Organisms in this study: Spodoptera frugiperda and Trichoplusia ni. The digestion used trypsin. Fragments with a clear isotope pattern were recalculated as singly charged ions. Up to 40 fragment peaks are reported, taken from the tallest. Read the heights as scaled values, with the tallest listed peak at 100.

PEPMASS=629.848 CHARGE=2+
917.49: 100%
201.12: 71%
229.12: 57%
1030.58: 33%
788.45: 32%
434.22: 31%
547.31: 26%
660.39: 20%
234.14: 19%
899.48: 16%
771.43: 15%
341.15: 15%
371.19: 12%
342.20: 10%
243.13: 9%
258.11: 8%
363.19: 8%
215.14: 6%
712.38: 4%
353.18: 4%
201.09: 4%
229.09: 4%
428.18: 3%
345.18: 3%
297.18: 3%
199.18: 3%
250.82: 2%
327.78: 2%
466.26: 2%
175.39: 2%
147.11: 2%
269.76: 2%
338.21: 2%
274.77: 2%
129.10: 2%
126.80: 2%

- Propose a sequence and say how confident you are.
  {"DLIEQLIAESK": "confident"}

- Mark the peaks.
  147.11 = y1+, 234.14 = y2+, 363.19 = y3+, 434.22 = y4+, 547.31 = y5+, 660.39 = y6+, 788.45 = y7+, 917.49 = y8+, 1030.58 = y9+, 229.12 = b2+, 342.20 = b3+, 712.38 = b6+, 129.10 = y1-H2O+, 345.18 = y3-H2O+, 771.43 = y7-NH3+, 899.48 = y8-H2O+, 201.12 = a2+, 201.09 = int. AE, 215.14 = int. IE-CO, 243.13 = int. IE, 258.11 = int. EQ, 353.18 = int. IEQ-H2O, 371.19 = int. IEQ

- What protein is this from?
  Nucleolar protein 14 homolog (LOC118270217, A0A9R0D6I3, Spodoptera frugiperda), residues 188 to 198 (not unique: other genes encoding it, 1).